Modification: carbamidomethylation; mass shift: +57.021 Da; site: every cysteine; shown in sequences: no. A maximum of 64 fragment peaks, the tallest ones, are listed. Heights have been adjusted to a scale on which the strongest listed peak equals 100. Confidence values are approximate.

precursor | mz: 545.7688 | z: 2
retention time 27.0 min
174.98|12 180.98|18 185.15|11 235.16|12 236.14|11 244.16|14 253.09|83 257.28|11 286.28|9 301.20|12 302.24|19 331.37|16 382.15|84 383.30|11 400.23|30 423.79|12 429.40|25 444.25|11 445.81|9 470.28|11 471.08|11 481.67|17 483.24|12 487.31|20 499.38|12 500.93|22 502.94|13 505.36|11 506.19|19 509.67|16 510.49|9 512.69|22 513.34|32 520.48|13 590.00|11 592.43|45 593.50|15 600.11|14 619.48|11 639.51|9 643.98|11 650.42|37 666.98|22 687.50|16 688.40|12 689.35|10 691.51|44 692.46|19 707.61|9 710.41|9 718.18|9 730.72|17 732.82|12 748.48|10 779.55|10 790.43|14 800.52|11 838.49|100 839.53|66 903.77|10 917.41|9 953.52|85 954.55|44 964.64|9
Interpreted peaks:
y2	244.16
y3	301.20
y5	429.40
y6	592.43
y7	691.51
y8	838.49
y9	953.52
b2	253.09
b3	400.23
b4	499.38
b7	790.43
b2-H2O	235.16
b3-H2O	382.15
b3-H2O 13C	383.30
y6 13C	593.50
y7 13C	692.46
y8 13C	839.53
y9 13C	954.55
Peptide call: HDFVYGAGPK
Assignment confidence: confident, 99%
Mods: none; Monoisotopic mass: 1089.5243 Da; Explained intensity: 53%; Cleavages seen: 7 of 9; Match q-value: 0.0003

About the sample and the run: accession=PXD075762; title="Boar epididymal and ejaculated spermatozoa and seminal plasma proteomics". In terms of species, the sample is from Sus scrofa domesticus. The sample: strain: Pietrain; material: epididymal spermatozoa; health: mature fertile; fraction: gel band 17; extract: SDS extraction, SDS-PAGE in-gel tryptic digest. Proteolytic enzyme: trypsin. MS instrument: LTQ Orbitrap Velos | fragmentation: CID. Expect fragment mass errors of up to 0.5 m/z.